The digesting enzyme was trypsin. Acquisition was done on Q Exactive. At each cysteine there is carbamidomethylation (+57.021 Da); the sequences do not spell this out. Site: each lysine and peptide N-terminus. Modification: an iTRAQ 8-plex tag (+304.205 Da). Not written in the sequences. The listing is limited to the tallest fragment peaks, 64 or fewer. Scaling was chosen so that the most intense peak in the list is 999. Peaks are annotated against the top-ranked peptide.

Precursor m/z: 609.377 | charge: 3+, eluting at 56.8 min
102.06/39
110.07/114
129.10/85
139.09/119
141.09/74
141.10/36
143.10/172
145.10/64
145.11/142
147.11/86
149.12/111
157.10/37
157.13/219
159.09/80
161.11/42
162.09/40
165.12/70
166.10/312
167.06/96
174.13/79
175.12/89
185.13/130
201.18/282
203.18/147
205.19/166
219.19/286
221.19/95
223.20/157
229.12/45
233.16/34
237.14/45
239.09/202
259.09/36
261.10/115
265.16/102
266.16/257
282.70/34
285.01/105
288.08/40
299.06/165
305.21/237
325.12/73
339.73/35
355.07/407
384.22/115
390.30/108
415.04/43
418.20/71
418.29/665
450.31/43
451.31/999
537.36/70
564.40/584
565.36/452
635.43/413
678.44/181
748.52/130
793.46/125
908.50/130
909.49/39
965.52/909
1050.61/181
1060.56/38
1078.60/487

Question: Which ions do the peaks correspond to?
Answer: 229.12: ID internal, 282.70: y2++, 288.08: DDG internal, 305.21: whole tag, 390.30: a1, 418.29: b1, 451.31: y1, 537.36: a2, 564.40: y2, 565.36: b2, 635.43: y3, 678.44: b3, 748.52: y4, 793.46: b4, 908.50: b5, 965.52: b6, 1050.61: a7, 1078.60: b7

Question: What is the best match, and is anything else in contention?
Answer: IFIDDGLLALK 0.99

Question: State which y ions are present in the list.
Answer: y1, y2, y3 and y4.

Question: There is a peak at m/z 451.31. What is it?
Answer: m/z 451.31 is due to y1, that is, the last residue (K), charge 1+.